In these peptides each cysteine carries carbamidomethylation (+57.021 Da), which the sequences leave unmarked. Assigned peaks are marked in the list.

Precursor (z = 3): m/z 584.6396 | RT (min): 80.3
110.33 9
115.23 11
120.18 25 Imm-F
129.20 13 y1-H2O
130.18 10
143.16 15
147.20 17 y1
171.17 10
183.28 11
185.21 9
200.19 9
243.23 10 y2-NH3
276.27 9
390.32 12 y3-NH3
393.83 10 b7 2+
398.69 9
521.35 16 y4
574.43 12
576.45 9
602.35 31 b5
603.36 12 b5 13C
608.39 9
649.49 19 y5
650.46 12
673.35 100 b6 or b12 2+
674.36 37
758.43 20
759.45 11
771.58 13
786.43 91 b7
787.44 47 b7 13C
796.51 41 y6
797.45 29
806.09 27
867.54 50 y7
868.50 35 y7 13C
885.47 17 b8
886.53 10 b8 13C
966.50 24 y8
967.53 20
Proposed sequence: SRQDDAIVAFQNFIK
Chance of being right: 0.99
Mods: none | Elemental formula: C78H122N22O24 | Precursor error: -1.9 ppm | Share of listed intensity explained: 66% | Cleavages seen: 7 of 14 | Measured neutral mass: 1750.897 Da | Order not shown by the fragments: S1-D5, A6-I7, N12-I14

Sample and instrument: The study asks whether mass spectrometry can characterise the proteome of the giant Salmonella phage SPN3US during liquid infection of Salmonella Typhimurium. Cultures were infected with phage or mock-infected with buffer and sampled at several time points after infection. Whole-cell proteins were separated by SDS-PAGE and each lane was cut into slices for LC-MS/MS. Experimental condition: organism: Salmonella enterica serovar Typhimurium; material: cells; medium: M9CA medium with glucose. Enzyme: trypsin. Measurements were performed with Orbitrap Fusion Lumos as the instrument. Fragment masses are of low resolution, good to about 0.5 m/z.